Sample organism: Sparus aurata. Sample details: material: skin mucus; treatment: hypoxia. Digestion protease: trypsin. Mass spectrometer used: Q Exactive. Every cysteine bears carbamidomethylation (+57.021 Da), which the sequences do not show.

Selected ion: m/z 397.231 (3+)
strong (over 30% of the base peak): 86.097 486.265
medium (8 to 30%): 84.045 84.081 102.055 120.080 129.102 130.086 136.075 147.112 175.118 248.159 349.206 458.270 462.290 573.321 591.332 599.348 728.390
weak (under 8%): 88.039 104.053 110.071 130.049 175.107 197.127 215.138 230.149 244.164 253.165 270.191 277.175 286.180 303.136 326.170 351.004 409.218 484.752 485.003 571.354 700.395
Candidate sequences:
1) LRSEIEITTK 99%
PTMs: none
Calculated mass: 1188.6714 Da
Bonds covered: 7 of 9
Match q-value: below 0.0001
Taxon: Sparus aurata
Residues whose order the peaks leave open: L1-R2, S3-E4
Explained peaks:
84.045 imm(E-H2O)
84.081 imm(K-NH3)
86.097 imm(L/I)
102.055 imm(E)
129.102 y(1)-H2O
130.086 y(1)-NH3
147.112 y(1)
175.107 y(3) 2+
197.127 internal IT-H2O
215.138 internal IT
230.149 y(2)-H2O
248.159 y(2)
253.165 b(2)-NH3
270.191 b(2)
349.206 y(3)
458.270 a(4)
462.290 y(4)
486.265 b(4)
571.354 a(5)
573.321 y(5)-H2O
591.332 y(5)
599.348 b(5)
700.395 a(6)
728.390 b(6)